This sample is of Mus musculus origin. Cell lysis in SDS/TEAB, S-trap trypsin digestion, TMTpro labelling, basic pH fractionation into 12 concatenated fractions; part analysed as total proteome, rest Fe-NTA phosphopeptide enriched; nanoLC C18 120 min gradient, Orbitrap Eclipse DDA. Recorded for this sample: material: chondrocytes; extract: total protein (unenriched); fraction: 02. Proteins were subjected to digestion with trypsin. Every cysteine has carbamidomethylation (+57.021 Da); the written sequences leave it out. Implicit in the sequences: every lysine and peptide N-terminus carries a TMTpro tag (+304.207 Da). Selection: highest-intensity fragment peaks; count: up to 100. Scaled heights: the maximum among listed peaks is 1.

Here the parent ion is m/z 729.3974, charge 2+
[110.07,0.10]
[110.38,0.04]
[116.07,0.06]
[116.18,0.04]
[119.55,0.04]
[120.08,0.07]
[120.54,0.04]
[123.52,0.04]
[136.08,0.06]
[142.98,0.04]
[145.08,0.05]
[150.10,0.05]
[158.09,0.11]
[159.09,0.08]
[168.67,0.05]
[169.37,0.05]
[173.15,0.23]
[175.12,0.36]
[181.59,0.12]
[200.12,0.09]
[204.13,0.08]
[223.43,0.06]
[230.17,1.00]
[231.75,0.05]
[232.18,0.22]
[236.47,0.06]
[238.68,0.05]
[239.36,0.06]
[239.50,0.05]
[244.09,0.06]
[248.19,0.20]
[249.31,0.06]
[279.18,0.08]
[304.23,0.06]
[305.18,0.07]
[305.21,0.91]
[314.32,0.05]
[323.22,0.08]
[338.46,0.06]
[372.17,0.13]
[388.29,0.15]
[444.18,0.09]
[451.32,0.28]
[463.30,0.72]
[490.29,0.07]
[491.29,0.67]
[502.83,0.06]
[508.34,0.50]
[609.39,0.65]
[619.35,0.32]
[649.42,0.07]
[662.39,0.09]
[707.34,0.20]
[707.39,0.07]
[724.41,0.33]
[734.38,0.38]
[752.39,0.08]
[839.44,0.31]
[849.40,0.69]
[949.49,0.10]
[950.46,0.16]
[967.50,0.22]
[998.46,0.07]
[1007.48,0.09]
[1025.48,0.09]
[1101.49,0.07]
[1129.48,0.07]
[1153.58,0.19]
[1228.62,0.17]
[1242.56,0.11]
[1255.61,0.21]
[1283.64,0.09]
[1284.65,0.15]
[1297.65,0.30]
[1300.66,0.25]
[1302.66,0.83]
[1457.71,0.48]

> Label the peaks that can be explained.
y1	451.32
y2	508.34
y3	609.39
y4	724.41
y5	839.44
y6	967.50
b1	491.29
b2	619.35
b3	734.38
b4	849.40
b5	950.46
b6	1007.48
y4-NH3	707.39
y6-H2O	949.49
a1	463.30
immonium W	159.09
cleaved tag	305.21

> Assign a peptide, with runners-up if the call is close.
WQDDTGK
Est. probability: 0.99
Other candidates: n/a

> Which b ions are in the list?
b1, b2, b3, b4, b5 and b6.